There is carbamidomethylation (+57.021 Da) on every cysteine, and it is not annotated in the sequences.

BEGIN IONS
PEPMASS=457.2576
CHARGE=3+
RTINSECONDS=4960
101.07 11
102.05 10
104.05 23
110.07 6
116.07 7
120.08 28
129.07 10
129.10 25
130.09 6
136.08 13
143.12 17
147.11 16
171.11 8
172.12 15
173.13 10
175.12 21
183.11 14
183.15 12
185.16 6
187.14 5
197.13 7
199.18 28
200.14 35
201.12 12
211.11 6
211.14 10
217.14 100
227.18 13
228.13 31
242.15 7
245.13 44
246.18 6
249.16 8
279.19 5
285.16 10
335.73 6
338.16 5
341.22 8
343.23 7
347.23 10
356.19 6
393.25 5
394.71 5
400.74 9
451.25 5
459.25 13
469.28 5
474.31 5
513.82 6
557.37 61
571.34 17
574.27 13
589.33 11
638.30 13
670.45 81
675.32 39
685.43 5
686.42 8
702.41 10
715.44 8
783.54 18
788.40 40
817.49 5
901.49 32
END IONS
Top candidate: AGLNILLTDFHR - 99%
PTMs: none
Calculated mass: 1368.7514 Da
Bond coverage: 9 of 11
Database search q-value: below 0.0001
Source protein: Tetraacyldisaccharide 4'-kinase (lpxK, A0A6N2W494)
Protein positions: 154-165
Order taken from the database: A1-G2, F10-H11
Marked peaks: 175.12 y1; 459.25 y3; 574.27 y4; 675.32 y5; 338.16 y5^2; 788.40 y6; 394.71 y6^2; 901.49 y7; 451.25 y7^2; 129.07 b2; 242.15 b3; 356.19 b4; 469.28 b5; 101.07 a2; 285.16 GLN internal; 341.22 LNI internal; 110.07 imm. H; 120.08 imm. F
Probably mixed in: MILPISIK [z=2] - 147.11 y1; 245.13 b2; 347.23 y3; 557.37 y5; 670.45 y6; 783.54 y7

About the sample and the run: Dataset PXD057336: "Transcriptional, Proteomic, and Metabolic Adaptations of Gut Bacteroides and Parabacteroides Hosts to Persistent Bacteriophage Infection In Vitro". Enzyme used for proteolysis: trypsin. Setup: Orbitrap Exploris 480, HCD.